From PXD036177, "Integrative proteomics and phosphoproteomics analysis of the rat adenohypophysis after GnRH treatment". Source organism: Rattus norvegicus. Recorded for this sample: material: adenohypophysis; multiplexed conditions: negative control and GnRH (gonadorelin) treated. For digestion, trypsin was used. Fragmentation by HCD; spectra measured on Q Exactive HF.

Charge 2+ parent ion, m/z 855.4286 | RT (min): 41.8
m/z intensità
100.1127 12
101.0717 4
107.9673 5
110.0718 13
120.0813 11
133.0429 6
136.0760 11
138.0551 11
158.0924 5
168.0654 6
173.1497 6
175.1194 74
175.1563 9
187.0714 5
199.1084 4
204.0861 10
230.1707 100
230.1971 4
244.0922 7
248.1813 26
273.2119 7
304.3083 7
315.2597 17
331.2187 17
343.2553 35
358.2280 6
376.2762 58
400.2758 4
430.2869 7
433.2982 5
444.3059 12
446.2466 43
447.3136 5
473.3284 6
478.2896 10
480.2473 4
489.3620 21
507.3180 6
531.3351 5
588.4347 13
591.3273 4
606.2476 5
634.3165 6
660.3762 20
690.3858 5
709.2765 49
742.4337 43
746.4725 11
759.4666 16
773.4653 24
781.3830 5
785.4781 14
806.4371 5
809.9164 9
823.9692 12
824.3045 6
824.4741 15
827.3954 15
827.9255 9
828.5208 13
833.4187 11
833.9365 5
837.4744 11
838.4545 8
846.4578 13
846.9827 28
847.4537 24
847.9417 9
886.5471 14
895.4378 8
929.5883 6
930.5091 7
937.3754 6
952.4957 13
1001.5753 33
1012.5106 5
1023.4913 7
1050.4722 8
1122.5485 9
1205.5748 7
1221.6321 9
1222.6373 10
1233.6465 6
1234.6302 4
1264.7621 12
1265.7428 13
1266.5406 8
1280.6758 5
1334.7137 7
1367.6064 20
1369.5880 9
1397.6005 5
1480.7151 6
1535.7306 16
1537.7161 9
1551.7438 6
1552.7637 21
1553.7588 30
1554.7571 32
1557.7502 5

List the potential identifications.
(+229.16)-LTSELIDC(+57.02)C(+57.02)VDR - 0.99

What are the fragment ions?
175.1194 is y1, 709.2765 is y5, 824.3045 is y6, 1050.4722 is y8, 1266.5406 is y10, 1367.6064 is y11, 343.2553 is b1, 444.3059 is b2, 531.3351 is b3, 660.3762 is b4, 773.4653 is b5, 886.5471 is b6, 1001.5753 is b7, 1535.7306 is b11, 158.0924 is y1-NH3, 315.2597 is a1, 133.0429 is imm(C(cam)), 230.1707 is tag ion

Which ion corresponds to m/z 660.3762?
That's b4 at m/z 660.3762, in other words the first 4 residues (LTSE), charge 1+.

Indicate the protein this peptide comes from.
Origin recognition complex subunit 3 (Orc3, Q4R180), residues 151 to 162.

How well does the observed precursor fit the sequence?
Referenced to the computed m/z of 855.4236, the error is +5.8 ppm.